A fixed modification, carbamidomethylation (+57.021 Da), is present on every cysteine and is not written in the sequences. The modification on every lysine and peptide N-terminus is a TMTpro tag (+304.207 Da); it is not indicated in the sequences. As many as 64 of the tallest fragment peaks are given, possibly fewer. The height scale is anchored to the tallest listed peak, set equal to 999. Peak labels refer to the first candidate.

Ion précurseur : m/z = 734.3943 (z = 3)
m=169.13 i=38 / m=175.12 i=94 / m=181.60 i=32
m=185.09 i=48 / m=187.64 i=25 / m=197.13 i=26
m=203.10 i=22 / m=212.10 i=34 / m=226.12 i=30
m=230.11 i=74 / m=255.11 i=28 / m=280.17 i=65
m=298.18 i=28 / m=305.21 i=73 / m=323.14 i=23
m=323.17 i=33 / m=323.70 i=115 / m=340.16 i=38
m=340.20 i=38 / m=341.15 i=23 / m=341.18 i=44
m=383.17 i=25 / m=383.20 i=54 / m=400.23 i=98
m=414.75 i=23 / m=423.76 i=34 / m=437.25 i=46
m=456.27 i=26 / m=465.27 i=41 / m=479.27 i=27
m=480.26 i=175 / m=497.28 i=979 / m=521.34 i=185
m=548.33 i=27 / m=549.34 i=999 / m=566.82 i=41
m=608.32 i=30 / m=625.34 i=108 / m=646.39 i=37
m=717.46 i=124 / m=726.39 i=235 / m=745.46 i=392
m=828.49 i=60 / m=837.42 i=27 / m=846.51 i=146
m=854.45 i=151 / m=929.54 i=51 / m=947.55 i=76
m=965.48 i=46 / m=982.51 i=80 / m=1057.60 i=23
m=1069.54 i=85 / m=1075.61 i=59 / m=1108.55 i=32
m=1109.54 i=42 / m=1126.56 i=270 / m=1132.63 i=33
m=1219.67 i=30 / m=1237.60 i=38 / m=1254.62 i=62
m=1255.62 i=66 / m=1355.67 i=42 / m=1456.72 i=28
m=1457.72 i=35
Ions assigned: y1 175.12, y3 400.23, y4 497.28, y5 625.34, y6 726.39, y7 854.45, y8 982.51, y9 1069.54, y10 1126.56, y11 1254.62, y12 1355.67, y13 1456.72, b2 549.34, b3 646.39, b4 745.46, b5 846.51, b6 947.55, b7 1075.61, b8 1132.63, b9 1219.67, y3-NH3 383.20, y4-H2O 479.27, y4-NH3 480.26, y5-NH3 608.32, y7-NH3 837.42, y8-NH3 965.48, y10-H2O 1108.55, y10-NH3 1109.54, y11-NH3 1237.60, b5-H2O 828.49, b6-H2O 929.54, b7-H2O 1057.60, a2 521.34, a4 717.46, int PV-CO 169.13, int TT-H2O 185.09, int PV 197.13, int TT 203.10, int TQ-H2O 212.10, int QP 226.12, int TQ 230.11, int PVT-H2O 280.17, int PVT 298.18, int QPP 323.17, whole tag 305.21, y11 13C 1255.62, y13 13C 1457.72
Potential peptides:
1) PFPVTTQGSQQTQPPQR [99%]
Molecular formula: C90[13C]7H154N26[15N]2O30; Calculated mass: 2200.1561 Da; Precursor error: +2.2 ppm; Intensity explained: 90%; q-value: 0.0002; Protein: Poly(A) polymerase alpha (Papola, Q61183); Location: 2-18; Organism: Mus musculus; Order taken from the database: P1-F2, P15-Q16

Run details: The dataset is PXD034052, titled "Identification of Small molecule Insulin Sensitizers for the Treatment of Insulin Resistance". Sample source (organism): Mus musculus. Digestion of the proteins employed trypsin. MS instrument: Orbitrap Eclipse | fragmentation: HCD.